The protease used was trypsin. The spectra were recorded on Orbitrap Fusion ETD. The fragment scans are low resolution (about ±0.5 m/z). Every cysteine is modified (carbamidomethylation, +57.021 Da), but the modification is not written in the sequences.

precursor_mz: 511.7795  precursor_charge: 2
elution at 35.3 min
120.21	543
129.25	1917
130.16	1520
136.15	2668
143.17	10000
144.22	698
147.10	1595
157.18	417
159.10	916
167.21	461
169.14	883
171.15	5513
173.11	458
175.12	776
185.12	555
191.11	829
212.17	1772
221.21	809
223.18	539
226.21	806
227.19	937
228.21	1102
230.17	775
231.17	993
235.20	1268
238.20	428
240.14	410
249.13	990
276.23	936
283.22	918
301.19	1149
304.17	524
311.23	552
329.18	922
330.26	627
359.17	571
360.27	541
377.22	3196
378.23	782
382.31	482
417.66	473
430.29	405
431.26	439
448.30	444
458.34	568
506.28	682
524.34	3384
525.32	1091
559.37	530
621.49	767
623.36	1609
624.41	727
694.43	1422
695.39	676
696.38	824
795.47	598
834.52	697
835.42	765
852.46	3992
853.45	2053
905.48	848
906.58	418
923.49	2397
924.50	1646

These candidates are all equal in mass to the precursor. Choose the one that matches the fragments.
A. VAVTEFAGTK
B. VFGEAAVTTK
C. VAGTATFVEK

VAGTATFVEK, choice C. Matching b and y ions: 5 for A, 5 for B and 10 for C.

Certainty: confident
Marked peaks: imm. F = 120.21, a2+ = 143.17, y1+ = 147.10, b2+ = 171.15, b3+ = 228.21, y2+ = 276.23, a4+ = 301.19, b4-H2O+ = 311.23, b4+ = 329.18, b5-H2O+ = 382.31, y5+ = 623.36, y5+ isotope = 624.41, y6+ = 694.43, y6+ isotope = 695.39, y7+ = 795.47, y8-H2O+ = 834.52, y8-NH3+ = 835.42, y8+ = 852.46, y8+ isotope = 853.45, y9-H2O+ = 905.48, y9-H2O+ isotope = 906.58, y9+ = 923.49, y9+ isotope = 924.50